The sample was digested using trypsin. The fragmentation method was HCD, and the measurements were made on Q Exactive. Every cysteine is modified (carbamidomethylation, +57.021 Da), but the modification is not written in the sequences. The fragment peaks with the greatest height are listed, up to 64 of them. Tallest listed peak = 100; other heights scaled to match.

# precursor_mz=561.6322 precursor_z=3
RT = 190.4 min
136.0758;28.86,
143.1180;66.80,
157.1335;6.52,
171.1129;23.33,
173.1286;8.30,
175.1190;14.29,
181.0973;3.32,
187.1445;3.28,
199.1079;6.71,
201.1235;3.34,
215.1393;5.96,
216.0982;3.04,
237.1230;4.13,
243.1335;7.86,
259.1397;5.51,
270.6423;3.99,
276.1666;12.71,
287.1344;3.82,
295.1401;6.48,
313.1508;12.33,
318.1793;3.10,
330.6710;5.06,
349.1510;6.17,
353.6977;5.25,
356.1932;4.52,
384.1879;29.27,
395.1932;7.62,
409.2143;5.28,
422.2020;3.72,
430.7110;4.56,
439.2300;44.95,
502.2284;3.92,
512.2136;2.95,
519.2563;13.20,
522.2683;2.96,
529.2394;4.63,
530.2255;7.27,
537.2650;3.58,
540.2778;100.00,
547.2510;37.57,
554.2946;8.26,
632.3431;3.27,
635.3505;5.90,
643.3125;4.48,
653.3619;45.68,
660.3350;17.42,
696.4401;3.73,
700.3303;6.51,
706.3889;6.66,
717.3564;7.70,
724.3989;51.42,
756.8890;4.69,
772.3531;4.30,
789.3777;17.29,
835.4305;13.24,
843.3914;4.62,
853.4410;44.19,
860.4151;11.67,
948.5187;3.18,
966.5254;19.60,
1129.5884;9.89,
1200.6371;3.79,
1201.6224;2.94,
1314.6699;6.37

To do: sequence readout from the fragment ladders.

Precursor (3+) at m/z 561.6322: neutral mass 1681.875 Da.

With water plus a proton (19.018) as the starting point, the y ladder from the C-terminus reads:
y1 175.1190: +156.1012 = R
y2 276.1666: +101.0476 = T
y3 439.2300: +163.0634 = Y
y4 540.2778: +101.0478 = T
y5 653.3619: +113.0841 = L/I
y6 724.3989: +71.0370 = A
y7 853.4410: +129.0421 = E
y8 966.5254: +113.0844 = L/I
y9 1129.5884: +163.0630 = Y
y10 1200.6371: +71.0487 = A
y11 1314.6699: +114.0328 = N
How far from the last y ion to MH+? 368.21 = an unassigned stretch

Beginning at a proton (1.007), read the b ions from the N-terminus:
b2 171.1129: +170.1056 = possibly A + V, or G + L/I
b? 554.2946: +383.1817 = an unassigned stretch
b? 717.3564: +163.0618 = Y

The complement of y 1314.6699 lies 198.11 from b 171.1129: possibly P + T

These steps get as far as [gap 170.1056][gap 198.11]NAYLEALTYTR, leaving the gaps open. Any L could be I.

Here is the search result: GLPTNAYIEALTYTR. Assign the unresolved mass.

GL accounts for the 170.1056 gap (calc. 170.106).
PT accounts for the 198.11 gap (calc. 198.100).
Total: 1681.868 Da calculated, 1681.875 Da from the precursor.

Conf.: 0.99
Fragment matches:
imm. Y 136.0758
a2 143.1180
b2 171.1129
y1 175.1190
internal PT-H2O 181.0973
internal LT-CO 187.1445
internal PT 199.1079
internal LT 215.1393
internal TN 216.0982
internal IE 243.1335
y2-NH3 259.1397
y4^2+ 270.6423
y2 276.1666
internal TNA 287.1344
internal PTN-H2O 295.1401
internal PTN 313.1508
y5-H2O^2+ 318.1793
internal NAY 349.1510
y6-H2O^2+ 353.6977
internal PTNA 384.1879
y3-NH3 422.2020
y3 439.2300
y4-H2O 522.2683
b6-NH3 537.2650
y4 540.2778
internal PTNAY 547.2510
b6 554.2946
y5-H2O 635.3505
y5 653.3619
internal PTNAYI 660.3350
b7-NH3 700.3303
y6-H2O 706.3889
b7 717.3564
y6 724.3989
y13^2+ 756.8890
y7-H2O 835.4305
y7 853.4410
y8-H2O 948.5187
y8 966.5254
y9 1129.5884
y10 1200.6371
y11 1314.6699